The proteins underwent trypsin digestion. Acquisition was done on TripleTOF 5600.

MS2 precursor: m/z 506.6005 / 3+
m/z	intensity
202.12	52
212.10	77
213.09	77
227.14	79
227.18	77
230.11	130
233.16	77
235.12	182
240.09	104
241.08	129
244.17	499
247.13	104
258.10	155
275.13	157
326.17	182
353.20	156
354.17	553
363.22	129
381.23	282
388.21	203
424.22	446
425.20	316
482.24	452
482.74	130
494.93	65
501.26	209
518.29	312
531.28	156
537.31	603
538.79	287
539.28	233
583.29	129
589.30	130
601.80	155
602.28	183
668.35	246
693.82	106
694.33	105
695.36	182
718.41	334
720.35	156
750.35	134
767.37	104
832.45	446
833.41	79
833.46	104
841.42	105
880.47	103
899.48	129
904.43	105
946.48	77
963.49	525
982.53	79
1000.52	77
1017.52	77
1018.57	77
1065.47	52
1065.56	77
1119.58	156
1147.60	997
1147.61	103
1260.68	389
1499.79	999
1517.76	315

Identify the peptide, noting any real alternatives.
QEIAIMNSLHHPK
ID confidence: confident

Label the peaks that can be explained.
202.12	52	unknown
212.10	77	unknown
213.09	77	unknown
227.14	79	y2-NH3
227.18	77	unknown
230.11	130	a2
233.16	77	unknown
235.12	182	unknown
240.09	104	unknown
241.08	129	b2-NH3
244.17	499	y2
247.13	104	unknown
258.10	155	unknown
275.13	157	unknown
326.17	182	unknown
353.20	156	unknown
354.17	553	b3-NH3
363.22	129	y3-H2O
381.23	282	y3
388.21	203	internal-LHH
424.22	446	b4-H2O
425.20	316	b4-NH3
482.24	452	y8 2+
482.74	130	unknown
494.93	65	unknown
501.26	209	y4-NH3
518.29	312	y4
531.28	156	unknown
537.31	603	b5-H2O
538.79	287	y9 2+
539.28	233	unknown
583.29	129	unknown
589.30	130	unknown
601.80	155	unknown
602.28	183	unknown
668.35	246	b6-H2O
693.82	106	unknown
694.33	105	unknown
695.36	182	y12 2+
718.41	334	y6
720.35	156	unknown
750.35	134	unknown
767.37	104	unknown
832.45	446	y7
833.41	79	unknown
833.46	104	unknown
841.42	105	unknown
880.47	103	unknown
899.48	129	unknown
904.43	105	unknown
946.48	77	unknown
963.49	525	y8
982.53	79	unknown
1000.52	77	b9
1017.52	77	unknown
1018.57	77	unknown
1065.47	52	unknown
1065.56	77	unknown
1119.58	156	b10-H2O
1147.60	997	y10
1147.61	103	unknown
1260.68	389	y11
1499.79	999	unknown
1517.76	315	unknown

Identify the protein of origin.
Myosin light chain kinase, smooth muscle (A0A8C7U6D2), residues 1463 to 1475; it is shared, with other genes numbering 8.

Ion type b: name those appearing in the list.
b9.